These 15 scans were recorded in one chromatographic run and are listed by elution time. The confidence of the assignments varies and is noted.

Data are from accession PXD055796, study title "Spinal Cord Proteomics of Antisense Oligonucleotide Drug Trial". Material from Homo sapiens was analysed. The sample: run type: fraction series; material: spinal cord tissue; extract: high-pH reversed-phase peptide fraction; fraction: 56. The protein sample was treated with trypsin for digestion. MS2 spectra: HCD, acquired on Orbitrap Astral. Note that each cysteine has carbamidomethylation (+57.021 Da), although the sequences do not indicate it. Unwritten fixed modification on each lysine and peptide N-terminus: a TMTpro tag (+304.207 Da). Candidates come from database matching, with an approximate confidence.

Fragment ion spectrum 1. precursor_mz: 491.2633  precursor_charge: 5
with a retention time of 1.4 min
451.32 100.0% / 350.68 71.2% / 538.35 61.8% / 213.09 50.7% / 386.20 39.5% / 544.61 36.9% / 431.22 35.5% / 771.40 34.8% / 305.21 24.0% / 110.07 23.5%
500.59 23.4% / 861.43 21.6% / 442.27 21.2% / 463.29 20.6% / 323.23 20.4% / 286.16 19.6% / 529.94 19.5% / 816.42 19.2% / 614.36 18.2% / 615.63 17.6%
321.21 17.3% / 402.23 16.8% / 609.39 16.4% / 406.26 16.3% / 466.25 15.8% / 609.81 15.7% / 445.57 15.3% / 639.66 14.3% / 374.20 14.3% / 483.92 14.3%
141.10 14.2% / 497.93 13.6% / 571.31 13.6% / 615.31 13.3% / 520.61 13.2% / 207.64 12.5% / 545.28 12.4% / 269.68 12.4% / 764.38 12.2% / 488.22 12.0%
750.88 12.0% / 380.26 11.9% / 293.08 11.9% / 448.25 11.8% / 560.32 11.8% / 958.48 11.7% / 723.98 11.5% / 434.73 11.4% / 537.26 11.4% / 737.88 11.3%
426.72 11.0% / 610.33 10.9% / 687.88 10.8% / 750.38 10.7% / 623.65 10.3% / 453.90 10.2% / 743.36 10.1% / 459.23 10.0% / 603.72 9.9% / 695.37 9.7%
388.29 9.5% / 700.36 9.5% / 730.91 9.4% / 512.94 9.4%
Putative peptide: HEEAPGHRPTTNPN[Deamidated]ASK
Probability correct: 0.60
Could also be: HEEAPGHRPTTNPNASK via the M+1 peak (0.15); HEEAPGHRPTTN[Deamidated]PNASK (0.10)
Assignments (top candidate): y1+ (451.32); y2+ (538.35); y2++ (269.68); y3+ (609.39); b1+ (442.27); b2+ (571.31); b2++ (286.16); b3+ (700.36); b3++ (350.68); b4+ (771.40); b4++ (386.20); b5++ (434.73); b8++ (609.81); b12++ (816.42); b12+++ (544.61); b14+++ (615.31); y5-H2O++ (402.23); b11-H2O++ (750.38); b11-NH3++ (750.88); PN[Deamidated] internal (213.09); immonium H (110.07); tag ion (305.21); b14+++ M+1 (615.63)

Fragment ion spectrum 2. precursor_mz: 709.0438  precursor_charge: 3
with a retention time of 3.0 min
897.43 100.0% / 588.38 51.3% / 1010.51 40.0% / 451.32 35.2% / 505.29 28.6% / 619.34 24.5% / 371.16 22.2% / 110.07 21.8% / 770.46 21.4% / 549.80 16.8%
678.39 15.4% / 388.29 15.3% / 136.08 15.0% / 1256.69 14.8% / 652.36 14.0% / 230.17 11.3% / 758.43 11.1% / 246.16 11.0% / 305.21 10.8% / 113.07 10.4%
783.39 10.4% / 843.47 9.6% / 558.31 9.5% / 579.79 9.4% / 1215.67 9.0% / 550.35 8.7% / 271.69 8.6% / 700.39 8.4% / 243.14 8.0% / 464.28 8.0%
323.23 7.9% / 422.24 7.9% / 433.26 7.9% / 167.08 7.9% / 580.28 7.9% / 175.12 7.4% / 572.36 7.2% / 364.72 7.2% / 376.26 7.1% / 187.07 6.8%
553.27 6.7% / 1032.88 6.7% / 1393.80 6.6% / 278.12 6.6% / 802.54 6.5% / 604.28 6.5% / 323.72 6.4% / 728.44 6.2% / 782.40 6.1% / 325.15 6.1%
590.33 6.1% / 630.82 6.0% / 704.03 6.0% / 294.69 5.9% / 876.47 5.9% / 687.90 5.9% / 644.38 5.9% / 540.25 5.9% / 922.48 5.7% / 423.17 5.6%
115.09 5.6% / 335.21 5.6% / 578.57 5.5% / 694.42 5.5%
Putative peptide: AENYDIPSADRHK via the M+1 peak
Probability correct: 0.90
Could also be: none
Assignments: y1+ (451.32); y2+ (588.38); y2++ (294.69); b2+ (505.29); b3+ (619.34); b4+ (782.40); b5+ (897.43); b6+ (1010.51); AD internal (187.07); PSAD internal (371.16); immonium H (110.07); immonium Y (136.08); tag ion (305.21)

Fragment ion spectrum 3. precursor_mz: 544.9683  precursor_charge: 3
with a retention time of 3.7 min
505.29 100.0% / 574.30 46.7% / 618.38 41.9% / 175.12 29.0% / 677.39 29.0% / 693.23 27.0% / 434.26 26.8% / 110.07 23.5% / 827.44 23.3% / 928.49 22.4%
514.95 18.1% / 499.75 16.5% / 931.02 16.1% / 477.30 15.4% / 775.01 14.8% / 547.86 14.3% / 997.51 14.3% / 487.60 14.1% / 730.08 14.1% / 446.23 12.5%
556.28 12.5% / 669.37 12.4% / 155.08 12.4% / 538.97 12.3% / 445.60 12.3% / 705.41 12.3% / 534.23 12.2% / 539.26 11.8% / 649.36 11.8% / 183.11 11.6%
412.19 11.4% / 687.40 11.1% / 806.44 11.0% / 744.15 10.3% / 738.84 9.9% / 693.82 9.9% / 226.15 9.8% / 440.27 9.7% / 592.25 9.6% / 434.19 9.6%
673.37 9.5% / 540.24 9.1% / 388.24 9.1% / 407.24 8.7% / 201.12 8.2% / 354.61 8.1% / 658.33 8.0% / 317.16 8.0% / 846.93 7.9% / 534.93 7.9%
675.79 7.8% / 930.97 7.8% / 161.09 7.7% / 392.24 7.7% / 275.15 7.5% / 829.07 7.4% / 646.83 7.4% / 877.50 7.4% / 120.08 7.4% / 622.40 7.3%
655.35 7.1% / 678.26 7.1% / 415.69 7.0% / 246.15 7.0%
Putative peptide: EALSTAT[Dehydrated]VQAAER
Probability correct: 0.75
Could also be: none
Assignments: y1+ (175.12); y4+ (446.23); y5+ (574.30); y6+ (673.37); y8+ (827.44); y9+ (928.49); b1+ (434.26); b2+ (505.29); b3+ (618.38); b4+ (705.41); b6+ (877.50); y5-H2O+ (556.28); y6-H2O+ (655.35); y10-H2O+ (997.51); y10-NH3++ (499.75); b4-H2O+ (687.40); a2+ (477.30); parent-H2O+++ (538.97); T[Dehydrated]V internal (183.11); LS internal (201.12)

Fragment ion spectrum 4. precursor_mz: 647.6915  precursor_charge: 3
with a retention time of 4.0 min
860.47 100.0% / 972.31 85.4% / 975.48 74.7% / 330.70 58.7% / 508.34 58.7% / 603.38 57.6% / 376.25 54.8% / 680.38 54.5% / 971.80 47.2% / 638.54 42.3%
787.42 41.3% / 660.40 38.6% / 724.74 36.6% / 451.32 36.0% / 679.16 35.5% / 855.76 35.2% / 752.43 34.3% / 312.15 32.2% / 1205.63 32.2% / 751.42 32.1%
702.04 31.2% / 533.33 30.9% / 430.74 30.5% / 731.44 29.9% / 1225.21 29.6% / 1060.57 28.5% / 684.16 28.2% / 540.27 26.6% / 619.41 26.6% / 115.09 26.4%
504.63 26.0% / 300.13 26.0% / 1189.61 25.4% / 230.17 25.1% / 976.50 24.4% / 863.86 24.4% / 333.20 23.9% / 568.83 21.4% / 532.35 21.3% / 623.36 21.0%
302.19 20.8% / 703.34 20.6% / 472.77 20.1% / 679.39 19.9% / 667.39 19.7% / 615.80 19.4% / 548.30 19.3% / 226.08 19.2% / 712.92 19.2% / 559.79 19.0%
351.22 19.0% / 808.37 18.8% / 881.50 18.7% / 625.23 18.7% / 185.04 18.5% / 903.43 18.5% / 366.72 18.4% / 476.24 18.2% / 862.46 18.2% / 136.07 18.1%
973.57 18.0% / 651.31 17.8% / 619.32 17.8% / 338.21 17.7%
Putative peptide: AVQGAELSEAGN[Deamidated]GK via the M+1 peak
Probability correct: 0.90
Could also be: none
Assignments: y1+ (451.32); y2+ (508.34); y3+ (623.36); y4+ (680.38); y5+ (751.42); b1+ (376.25); b3+ (603.38); b4+ (660.40); b5+ (731.44); b6+ (860.47); b7+ (973.57); y6-H2O+ (862.46)

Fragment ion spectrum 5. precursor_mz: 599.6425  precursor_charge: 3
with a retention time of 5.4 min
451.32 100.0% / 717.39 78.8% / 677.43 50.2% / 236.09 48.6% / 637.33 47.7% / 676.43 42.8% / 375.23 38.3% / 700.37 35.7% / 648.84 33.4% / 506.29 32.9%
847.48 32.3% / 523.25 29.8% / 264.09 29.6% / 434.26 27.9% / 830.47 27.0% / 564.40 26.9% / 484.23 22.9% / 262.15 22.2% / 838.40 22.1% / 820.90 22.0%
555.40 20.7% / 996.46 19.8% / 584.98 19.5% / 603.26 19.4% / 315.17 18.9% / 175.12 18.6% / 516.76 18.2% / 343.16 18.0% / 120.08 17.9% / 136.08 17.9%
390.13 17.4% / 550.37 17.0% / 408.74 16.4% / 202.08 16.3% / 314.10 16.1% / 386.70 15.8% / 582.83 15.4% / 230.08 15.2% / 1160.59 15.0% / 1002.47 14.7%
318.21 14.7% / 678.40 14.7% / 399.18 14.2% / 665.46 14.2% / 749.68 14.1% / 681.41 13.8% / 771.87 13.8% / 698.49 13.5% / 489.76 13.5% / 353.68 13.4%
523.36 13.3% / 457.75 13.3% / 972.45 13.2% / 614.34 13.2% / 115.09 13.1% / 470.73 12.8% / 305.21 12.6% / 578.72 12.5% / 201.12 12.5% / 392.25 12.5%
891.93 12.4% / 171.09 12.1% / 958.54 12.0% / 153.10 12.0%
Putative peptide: SGGMSNELN[Deamidated]NIISR
Probability correct: 0.55
Could also be: SGGMSNELNN[Deamidated]IISR (0.40)
Assignments (top candidate): y1+ (175.12); y2+ (262.15); y3+ (375.23); y6+ (717.39); y7+ (830.47); y10+ (1160.59); b1+ (392.25); b3+ (506.29); b4+ (637.33); b6+ (838.40); y6-NH3+ (700.37); LN[Deamidated]N internal (343.16); tag ion (305.21)

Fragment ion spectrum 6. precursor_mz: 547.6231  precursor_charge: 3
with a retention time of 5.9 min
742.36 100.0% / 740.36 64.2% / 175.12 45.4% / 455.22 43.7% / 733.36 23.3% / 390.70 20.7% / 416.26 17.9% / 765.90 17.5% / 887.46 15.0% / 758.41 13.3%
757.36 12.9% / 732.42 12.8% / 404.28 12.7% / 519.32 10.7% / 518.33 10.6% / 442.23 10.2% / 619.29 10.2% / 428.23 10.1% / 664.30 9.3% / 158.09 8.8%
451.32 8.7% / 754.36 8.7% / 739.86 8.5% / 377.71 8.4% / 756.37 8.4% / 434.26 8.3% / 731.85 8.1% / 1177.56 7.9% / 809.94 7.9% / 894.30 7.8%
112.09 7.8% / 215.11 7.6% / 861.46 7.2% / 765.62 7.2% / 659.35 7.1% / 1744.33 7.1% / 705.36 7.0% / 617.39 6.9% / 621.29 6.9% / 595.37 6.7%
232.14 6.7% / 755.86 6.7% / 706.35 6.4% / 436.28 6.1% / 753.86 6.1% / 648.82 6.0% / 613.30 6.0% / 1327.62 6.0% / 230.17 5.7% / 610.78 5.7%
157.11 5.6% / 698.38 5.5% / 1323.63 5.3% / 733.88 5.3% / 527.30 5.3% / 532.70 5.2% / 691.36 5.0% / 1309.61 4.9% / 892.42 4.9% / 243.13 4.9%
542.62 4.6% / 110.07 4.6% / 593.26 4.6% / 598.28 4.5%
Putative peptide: VNVDEVGGEALGR and a sodium ion in place of a proton (+21.982 Da), position not fixed by the fragments
Probability correct: 0.90
Could also be: none
Assignments: y1+ (175.12); y2+ (232.14); y4+ (416.26); y7+ (659.35); y8+ (758.41); y9++ (455.22); y12++ (619.29); b1+ (404.28); b2+ (518.33); b3+ (617.39); b4+ (732.42); y1-H2O+ (157.11); y1-NH3+ (158.09); y2-NH3+ (215.11); y5-H2O+ (527.30); y9-NH3+ (892.42); y12-NH3++ (610.78); immonium R-NH3 (112.09)

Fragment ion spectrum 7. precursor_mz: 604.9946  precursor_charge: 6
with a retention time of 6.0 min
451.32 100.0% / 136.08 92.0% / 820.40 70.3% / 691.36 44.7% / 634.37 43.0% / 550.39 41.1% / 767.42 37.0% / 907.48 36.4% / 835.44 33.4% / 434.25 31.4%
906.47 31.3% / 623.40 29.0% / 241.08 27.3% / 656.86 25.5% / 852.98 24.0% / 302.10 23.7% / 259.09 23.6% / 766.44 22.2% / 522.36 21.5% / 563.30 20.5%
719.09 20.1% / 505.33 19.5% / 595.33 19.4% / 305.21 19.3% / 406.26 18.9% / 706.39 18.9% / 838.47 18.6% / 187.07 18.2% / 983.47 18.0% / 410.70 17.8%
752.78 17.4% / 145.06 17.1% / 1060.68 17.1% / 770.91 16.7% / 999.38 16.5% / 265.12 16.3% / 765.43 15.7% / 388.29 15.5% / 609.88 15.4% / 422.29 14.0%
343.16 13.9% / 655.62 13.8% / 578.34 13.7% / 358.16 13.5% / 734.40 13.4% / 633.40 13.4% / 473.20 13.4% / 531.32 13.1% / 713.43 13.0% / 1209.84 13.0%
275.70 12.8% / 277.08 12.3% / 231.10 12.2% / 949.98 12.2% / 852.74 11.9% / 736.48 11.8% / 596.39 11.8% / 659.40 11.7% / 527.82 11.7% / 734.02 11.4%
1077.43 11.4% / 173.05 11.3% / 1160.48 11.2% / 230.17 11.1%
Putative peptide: EEQEYEEEVEEEPRPAAKPPVVK via the M+1 peak
Probability correct: 0.90
Could also be: none
Assignments: y1+ (451.32); y2+ (550.39); y2++ (275.70); y5++ (422.29); y14+++ (719.09); b1+ (434.25); b2+ (563.30); b3+ (691.36); b4+ (820.40); b5+ (983.47); a1+ (406.26); EEV internal (358.16); immonium Y (136.08); tag ion (305.21)

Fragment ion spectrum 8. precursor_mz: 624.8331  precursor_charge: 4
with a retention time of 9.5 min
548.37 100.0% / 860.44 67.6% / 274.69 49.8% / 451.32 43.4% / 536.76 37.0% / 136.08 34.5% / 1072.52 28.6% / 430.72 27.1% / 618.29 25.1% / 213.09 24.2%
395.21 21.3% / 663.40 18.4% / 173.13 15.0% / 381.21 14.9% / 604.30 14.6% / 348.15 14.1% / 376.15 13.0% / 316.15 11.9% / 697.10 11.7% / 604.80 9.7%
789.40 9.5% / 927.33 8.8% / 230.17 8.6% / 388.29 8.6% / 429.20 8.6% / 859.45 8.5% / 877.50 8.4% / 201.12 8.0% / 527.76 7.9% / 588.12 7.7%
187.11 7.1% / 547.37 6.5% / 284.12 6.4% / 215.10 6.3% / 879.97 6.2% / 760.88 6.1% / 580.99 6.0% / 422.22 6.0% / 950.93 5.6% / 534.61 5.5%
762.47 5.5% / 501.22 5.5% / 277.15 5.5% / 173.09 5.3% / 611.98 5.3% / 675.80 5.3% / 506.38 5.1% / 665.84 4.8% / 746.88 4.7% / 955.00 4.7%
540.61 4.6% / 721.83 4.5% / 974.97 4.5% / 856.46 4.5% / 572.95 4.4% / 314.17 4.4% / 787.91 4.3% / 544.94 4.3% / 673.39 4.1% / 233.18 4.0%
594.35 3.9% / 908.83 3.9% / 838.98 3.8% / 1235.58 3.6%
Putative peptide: NT[Dehydrated]GTEAPDYLATVDVDPK
Probability correct: 0.35
Could also be: NTGT[Dehydrated]EAPDYLATVDVDPK (0.35); NTGTE[Dehydrated]APDYLATVDVDPK (0.15)
Assignments (top candidate): y1+ (451.32); y2+ (548.37); y2++ (274.69); y3+ (663.40); y4+ (762.47); y5+ (877.50); b5+ (789.40); b6+ (860.44); b8+ (1072.52); b9+ (1235.58); AT internal (173.09); TV-CO internal (173.13); VD-CO internal (187.11); TV internal (201.12); PD internal (213.09); VD internal (215.10); YL internal (277.15); APD internal (284.12); VDV internal (314.17); TVD internal (316.15); PDY internal (376.15); VDVD internal (429.20); immonium Y (136.08)

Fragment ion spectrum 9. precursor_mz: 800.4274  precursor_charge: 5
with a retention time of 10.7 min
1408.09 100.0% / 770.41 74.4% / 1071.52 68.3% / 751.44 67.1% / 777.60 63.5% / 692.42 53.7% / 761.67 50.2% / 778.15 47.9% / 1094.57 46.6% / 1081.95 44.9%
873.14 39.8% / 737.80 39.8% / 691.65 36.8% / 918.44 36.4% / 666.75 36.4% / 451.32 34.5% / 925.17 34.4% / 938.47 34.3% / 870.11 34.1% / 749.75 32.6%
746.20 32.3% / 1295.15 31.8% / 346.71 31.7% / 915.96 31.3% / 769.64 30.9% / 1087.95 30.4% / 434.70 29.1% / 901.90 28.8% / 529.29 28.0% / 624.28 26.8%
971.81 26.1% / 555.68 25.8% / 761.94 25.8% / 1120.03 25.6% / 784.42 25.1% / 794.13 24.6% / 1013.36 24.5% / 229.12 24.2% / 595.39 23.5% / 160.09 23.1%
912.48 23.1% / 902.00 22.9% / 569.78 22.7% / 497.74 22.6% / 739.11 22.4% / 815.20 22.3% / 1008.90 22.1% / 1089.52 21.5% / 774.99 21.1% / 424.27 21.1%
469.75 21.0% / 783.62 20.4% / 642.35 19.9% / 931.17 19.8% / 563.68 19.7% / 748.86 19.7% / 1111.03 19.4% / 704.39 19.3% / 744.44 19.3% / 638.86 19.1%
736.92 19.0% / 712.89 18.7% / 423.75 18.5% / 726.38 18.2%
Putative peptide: LDEDSGKADSDVADDVPVAQETVQVIPGSK via the M+1 peak
Probability correct: 0.60
Could also be: none
Assignments: y1+ (451.32); y4+ (692.42); y4++ (346.71); b8++ (712.89); b9++ (770.41); b15++ (1071.52); y11-NH3++ (736.92); b8-NH3++ (704.39); b12-NH3++ (912.48)

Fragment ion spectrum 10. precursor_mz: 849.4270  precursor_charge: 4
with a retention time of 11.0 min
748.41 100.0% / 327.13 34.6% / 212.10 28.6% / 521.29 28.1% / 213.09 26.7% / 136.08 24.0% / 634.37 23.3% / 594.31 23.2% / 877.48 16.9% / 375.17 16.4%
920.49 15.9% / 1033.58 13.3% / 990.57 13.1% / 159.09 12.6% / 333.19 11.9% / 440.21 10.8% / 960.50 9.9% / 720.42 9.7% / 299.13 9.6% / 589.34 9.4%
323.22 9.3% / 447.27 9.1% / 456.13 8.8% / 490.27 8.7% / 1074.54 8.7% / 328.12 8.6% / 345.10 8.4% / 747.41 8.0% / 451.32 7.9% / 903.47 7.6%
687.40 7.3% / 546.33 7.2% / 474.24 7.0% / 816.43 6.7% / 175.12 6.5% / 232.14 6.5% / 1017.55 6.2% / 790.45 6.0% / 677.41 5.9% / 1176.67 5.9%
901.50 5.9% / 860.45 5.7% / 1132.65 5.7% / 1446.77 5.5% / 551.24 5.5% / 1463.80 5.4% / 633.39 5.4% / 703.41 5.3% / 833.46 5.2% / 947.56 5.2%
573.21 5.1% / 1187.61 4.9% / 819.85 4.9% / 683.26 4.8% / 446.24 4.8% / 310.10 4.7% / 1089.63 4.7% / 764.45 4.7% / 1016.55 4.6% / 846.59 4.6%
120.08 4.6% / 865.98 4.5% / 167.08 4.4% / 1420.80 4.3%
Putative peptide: TDLNPDNLQGGDDLDPN[Deamidated]YVLSSRVRTGR via the M+2 peak
Probability correct: 0.50
Could also be: TDLNPDNLQ[Deamidated]GGDDLDPNYVLSSRVRTGR via the M+2 peak (0.20); TDLNPDNLQGGDDLDPNYVLSSRVRTGR via the M+3 peak (0.15)
Assignments (top candidate): y1+ (175.12); y2+ (232.14); y3+ (333.19); b2+ (521.29); b3+ (634.37); b4+ (748.41); b6+ (960.50); b7+ (1074.54); b8+ (1187.61); y8-NH3+ (901.50); a4+ (720.42); NPD internal (327.13); DPN[Deamidated] internal (328.12); GGDD internal (345.10); DLNP internal (440.21); immonium Y (136.08)

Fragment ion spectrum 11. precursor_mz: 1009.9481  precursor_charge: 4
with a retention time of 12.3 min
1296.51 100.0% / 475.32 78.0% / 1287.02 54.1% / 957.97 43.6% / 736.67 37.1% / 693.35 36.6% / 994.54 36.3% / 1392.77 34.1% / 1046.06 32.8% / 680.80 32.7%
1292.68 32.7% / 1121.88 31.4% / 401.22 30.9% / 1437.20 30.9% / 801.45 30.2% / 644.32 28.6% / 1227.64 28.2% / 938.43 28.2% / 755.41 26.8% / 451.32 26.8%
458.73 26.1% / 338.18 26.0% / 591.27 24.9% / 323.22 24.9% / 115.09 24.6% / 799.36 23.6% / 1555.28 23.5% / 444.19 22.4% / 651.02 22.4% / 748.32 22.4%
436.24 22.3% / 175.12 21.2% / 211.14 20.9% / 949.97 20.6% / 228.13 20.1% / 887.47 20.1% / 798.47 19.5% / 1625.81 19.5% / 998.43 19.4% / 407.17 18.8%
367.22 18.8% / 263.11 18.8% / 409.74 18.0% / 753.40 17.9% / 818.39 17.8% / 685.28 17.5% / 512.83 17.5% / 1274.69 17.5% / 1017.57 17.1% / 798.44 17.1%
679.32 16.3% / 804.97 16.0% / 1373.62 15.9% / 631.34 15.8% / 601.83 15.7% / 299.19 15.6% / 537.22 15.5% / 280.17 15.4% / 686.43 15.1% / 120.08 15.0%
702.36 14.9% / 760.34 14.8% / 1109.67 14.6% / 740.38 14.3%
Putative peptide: GLPNDCQQCACPLISSSNN[Deamidated]FSPSCVAEGLDDYR
Probability correct: 0.25
Could also be: GLPNDCQQCACPLISSSN[Deamidated]NFSPSCVAEGLDDYR (0.20); GLPNDCQQ[Deamidated]CACPLISSSNNFSPSCVAEGLDDYR (0.05); GLPNDCQ[Deamidated]QCACPLISSSNNFSPSCVAEGLDDYR (0.05)
Assignments (top candidate): y1+ (175.12); y2+ (338.18); y8+ (938.43); b2+ (475.32); b4+ (686.43); b5+ (801.45); y14-H2O++ (799.36); immonium F (120.08)

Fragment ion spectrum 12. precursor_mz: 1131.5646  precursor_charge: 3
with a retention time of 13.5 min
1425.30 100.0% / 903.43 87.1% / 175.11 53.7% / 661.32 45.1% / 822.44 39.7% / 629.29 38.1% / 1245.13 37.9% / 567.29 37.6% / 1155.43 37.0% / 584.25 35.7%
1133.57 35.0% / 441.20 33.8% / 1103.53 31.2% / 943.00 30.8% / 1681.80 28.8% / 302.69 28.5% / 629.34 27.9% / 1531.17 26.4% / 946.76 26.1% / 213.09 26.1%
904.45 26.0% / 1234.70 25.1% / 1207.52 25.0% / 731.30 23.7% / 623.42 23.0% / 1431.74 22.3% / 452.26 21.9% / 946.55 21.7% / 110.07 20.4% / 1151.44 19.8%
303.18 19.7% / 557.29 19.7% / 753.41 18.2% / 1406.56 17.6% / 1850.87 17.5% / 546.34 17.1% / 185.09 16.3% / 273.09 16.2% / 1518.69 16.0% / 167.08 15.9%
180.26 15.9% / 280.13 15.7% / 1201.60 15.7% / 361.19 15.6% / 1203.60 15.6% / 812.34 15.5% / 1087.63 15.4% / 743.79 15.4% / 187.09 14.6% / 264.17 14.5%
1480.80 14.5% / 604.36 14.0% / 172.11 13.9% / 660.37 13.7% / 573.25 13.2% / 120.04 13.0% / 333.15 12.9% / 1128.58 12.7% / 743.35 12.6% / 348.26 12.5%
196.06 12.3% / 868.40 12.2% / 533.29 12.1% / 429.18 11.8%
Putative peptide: AEVM[Oxidation]APDVEVSLPSVETDVQAPGSMLDGAR via the M+2 peak
Probability correct: 0.60
Could also be: none
Assignments: y3+ (303.18); y9+ (903.43); y12+ (1201.60); b3+ (604.36); b5+ (822.44); b8+ (1133.57); a1+ (348.26)

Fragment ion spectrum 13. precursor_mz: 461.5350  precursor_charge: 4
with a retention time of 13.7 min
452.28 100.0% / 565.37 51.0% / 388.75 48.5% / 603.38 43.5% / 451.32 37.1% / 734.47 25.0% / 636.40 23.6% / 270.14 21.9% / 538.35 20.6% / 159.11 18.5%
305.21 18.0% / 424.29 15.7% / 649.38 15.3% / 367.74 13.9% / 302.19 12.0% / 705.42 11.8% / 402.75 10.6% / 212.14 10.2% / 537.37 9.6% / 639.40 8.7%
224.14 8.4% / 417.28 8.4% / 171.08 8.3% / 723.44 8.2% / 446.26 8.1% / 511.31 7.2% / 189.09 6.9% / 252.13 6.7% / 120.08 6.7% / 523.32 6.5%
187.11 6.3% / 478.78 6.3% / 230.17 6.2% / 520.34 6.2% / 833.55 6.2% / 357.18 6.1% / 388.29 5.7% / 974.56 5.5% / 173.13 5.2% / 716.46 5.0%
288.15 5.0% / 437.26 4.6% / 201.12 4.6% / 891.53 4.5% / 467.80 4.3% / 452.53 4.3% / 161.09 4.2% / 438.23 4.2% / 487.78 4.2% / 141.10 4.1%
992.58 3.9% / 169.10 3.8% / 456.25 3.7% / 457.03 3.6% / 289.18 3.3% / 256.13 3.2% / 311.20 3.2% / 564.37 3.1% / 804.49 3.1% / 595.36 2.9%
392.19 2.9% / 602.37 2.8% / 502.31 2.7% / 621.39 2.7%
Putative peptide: FLASVSTVLT[Dehydrated]SK
Probability correct: 0.75
Could also be: none
Assignments: y1+ (451.32); y2+ (538.35); y3+ (621.39); y3++ (311.20); y4+ (734.47); y4++ (367.74); y5+ (833.55); y5++ (417.28); y6++ (467.80); y7++ (511.31); b1+ (452.28); b2+ (565.37); b3+ (636.40); b4+ (723.44); y2-H2O+ (520.34); y3-H2O+ (603.38); y3-H2O++ (302.19); y4-H2O+ (716.46); y7-H2O++ (502.31); y9-H2O++ (595.36); b4-H2O+ (705.42); b5-H2O+ (804.49); b6-H2O+ (891.53); b7-H2O+ (992.58); a1+ (424.29); a2+ (537.37); parent-H2O++++ (457.03); SV-CO internal (159.11); ST-CO internal (161.09); SV-H2O internal (169.10); T[Dehydrated]S internal (171.08); TV-CO internal (173.13); SV internal (187.11); ST internal (189.09); TV internal (201.12); VST-H2O internal (270.14); VST internal (288.15); immonium F (120.08); tag ion (305.21)

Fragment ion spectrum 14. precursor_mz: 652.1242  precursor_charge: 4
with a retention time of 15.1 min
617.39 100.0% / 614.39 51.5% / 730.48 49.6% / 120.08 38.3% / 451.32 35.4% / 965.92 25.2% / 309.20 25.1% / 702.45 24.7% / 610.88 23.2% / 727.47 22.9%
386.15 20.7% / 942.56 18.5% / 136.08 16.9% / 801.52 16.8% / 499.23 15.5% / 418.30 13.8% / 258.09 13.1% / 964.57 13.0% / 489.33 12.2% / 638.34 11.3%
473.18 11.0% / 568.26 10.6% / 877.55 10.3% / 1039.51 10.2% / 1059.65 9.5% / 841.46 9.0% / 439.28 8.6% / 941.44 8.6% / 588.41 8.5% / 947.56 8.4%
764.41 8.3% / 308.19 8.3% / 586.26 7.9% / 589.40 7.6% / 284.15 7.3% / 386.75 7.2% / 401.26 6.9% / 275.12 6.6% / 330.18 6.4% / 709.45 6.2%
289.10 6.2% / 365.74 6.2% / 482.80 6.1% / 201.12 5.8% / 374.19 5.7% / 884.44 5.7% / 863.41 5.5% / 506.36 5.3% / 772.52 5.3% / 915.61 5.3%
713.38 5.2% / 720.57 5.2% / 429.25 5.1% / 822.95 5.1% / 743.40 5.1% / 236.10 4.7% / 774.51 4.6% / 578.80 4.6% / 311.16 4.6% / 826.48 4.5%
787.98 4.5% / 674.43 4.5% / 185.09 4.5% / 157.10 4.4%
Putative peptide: IAQLFSISPCQISQIYK via the M+1 peak
Probability correct: 0.99
Could also be: none
Assignments: y1+ (451.32); y2+ (614.39); y3+ (727.47); y5+ (942.56); y10++ (764.41); b1+ (418.30); b2+ (489.33); b3+ (617.39); b4+ (730.48); b5+ (877.55); b6+ (964.57); b6-NH3+ (947.56); b7-H2O+ (1059.65); a3+ (589.40); SP-CO internal (157.10); SP internal (185.09); SI internal (201.12); PC internal (258.09); CQ internal (289.10); PCQ internal (386.15); SPCQ internal (473.18); PCQI internal (499.23); PCQIS internal (586.26); immonium F (120.08); immonium Y (136.08)

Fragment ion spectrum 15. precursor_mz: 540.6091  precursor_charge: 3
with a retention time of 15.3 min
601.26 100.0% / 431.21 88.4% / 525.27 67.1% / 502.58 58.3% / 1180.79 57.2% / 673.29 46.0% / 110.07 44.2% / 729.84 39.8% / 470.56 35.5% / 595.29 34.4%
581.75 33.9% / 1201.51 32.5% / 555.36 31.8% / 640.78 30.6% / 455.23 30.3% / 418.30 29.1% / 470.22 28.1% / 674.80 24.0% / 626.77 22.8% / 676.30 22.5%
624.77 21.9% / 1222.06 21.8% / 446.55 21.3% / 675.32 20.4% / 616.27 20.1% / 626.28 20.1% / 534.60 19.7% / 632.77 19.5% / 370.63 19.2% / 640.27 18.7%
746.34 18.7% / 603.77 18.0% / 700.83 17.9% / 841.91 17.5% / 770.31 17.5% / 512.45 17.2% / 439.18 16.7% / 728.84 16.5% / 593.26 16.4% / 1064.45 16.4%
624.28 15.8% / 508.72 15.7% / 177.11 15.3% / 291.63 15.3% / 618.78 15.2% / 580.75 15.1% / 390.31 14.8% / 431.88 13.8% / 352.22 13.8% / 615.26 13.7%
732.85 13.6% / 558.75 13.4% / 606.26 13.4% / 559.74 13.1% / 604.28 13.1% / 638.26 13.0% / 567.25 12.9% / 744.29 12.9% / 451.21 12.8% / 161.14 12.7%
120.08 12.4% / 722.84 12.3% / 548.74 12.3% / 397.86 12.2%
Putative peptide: no reliable match